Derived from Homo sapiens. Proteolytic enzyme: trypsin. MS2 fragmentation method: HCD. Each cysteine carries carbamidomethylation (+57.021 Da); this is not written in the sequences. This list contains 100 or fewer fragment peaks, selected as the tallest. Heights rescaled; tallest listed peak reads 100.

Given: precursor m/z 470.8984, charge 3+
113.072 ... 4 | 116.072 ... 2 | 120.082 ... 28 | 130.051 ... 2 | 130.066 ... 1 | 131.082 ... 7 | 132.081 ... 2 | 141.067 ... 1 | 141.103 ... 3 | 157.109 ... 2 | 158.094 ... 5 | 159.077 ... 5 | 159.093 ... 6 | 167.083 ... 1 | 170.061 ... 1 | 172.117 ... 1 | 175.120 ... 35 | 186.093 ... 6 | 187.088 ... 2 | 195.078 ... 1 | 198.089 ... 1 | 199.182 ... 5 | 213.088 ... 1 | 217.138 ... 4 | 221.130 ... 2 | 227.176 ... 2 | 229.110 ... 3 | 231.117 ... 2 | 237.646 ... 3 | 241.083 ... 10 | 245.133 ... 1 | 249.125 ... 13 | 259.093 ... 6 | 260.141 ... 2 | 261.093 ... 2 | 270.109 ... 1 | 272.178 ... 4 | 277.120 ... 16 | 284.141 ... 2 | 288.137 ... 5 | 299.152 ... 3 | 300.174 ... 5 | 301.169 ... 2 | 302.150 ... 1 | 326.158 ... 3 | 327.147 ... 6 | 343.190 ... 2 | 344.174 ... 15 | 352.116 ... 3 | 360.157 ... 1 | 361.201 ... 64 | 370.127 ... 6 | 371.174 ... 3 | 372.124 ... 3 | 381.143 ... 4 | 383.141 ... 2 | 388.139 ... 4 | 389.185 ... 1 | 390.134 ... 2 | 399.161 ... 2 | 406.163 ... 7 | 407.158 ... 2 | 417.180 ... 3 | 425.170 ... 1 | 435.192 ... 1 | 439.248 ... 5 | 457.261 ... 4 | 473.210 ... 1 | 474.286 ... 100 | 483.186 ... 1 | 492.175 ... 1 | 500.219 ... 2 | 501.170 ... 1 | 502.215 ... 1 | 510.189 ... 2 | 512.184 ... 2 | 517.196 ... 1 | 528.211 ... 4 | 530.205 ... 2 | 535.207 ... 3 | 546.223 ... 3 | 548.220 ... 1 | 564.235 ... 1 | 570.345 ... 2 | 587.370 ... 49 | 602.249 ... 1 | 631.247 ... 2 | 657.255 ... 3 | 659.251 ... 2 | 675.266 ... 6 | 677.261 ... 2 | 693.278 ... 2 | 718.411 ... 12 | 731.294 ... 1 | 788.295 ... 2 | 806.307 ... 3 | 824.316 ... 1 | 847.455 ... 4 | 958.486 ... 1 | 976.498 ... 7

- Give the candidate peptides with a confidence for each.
  GTFEEEMLLWR - secure, 99%

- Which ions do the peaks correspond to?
  y1 175.120; y2 361.201; y3 474.286; y3++ 237.646; y4 587.370; y5 718.411; y6 847.455; y7 976.498; b2 159.077; b4 435.192; b5 564.235; b6 693.278; b7 824.316; y1-H2O 157.109; y1-NH3 158.094; y2-H2O 343.190; y2-NH3 344.174; y3-NH3 457.261; y4-NH3 570.345; y7-H2O 958.486; b2-H2O 141.067; b3-H2O 288.137; b4-H2O 417.180; b5-H2O 546.223; b6-H2O 675.266; b7-H2O 806.307; a2 131.082; int. LL-CO 199.182; int. ML-CO 217.138; int. TF-CO 221.130; int. LL 227.176; int. EE-H2O 241.083; int. ML 245.133; int. TF 249.125; int. EE 259.093; int. EM 261.093; int. LW-CO 272.178; int. FE 277.120; int. LW 300.174; int. EEE-H2O 370.127; int. EEM-H2O 372.124; int. EEE 388.139; int. EEM 390.134; int. FEE 406.163; int. FEEE 535.207; imm(F) 120.082; imm(W) 159.093

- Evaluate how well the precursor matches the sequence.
  The theoretical m/z is 470.8956, which gives an error of +6.0 ppm.

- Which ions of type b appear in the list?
  b2, b4, b5, b6 and b7.